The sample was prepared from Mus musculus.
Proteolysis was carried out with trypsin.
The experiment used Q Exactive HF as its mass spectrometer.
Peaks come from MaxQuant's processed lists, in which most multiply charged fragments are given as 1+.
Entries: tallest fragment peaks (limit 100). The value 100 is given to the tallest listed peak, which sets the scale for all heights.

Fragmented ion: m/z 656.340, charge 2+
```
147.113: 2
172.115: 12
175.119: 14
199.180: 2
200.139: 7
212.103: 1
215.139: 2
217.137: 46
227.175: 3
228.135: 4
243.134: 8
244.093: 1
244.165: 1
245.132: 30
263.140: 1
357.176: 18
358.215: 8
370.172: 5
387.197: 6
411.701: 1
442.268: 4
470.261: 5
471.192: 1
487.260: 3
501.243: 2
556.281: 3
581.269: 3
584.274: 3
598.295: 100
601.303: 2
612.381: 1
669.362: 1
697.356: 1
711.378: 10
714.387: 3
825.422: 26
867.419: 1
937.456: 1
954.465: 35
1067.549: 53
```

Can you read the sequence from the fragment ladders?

Precursor record: m/z 656.340 | charge 2+ | neutral mass 1310.665 Da.

The y series goes from the C-terminus, and its starting value is water plus a proton (19.018):
y1 175.119: +156.101 = R
y3 387.197: +212.078 = a gap that may be D + P (this step gives no order)
y4 501.243: +114.046 = N
y5 598.295: +97.052 = P
y6 711.378: +113.083 = L/I
y7 825.422: +114.044 = N
y8 954.465: +129.043 = E
y9 1067.549: +113.084 = L/I
Final y -> MH+: 244.12 = a gap that may be F + P, or L/I + M (this step gives no order)

b series (read from the N-terminus; start 1.007, a proton):
b2 245.132: +244.125 = a gap that may be F + P, or L/I + M (this step gives no order)
b3 358.215: +113.083 = L/I
b4 487.260: +129.045 = E
b5 601.303: +114.043 = N
b6 714.387: +113.084 = L/I

Partial sequence: [244.125]LENLPN[212.078]R. Each L may be isoleucine.

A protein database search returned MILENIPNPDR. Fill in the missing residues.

The gap of 244.125 is MI, calculated 244.125.
The gap of 212.078 is PD, calculated 212.080.
Calculated mass 1310.665 Da; observed 1310.665 Da.

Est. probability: 0.99
Peak identities: 598.295 -> y(5)+, 1067.549 -> y(9)+, 217.137 -> a(2)+, 954.465 -> y(8)+, 245.132 -> b(2)+, 825.422 -> y(7)+, 357.176 -> internal-LEN, 175.119 -> y(1)+, 711.378 -> y(6)+, 243.134 -> internal-LE, 358.215 -> b(3)+, 200.139 -> internal-NI-CO, 387.197 -> y(3)+, 370.172 -> y(3)-NH3+, 470.261 -> internal-ILEN, 228.135 -> internal-NI, 581.269 -> y(5)-NH3+, 714.387 -> b(6)+, 487.260 -> b(4)+, 584.274 -> b(5)-NH3+, 227.175 -> internal-IL, 215.139 -> internal-LE-CO, 199.180 -> internal-IL-CO, 601.303 -> b(5)+, 501.243 -> y(4)+, 244.093 -> internal-EN, 212.103 -> internal-PN, 697.356 -> b(6)-NH3+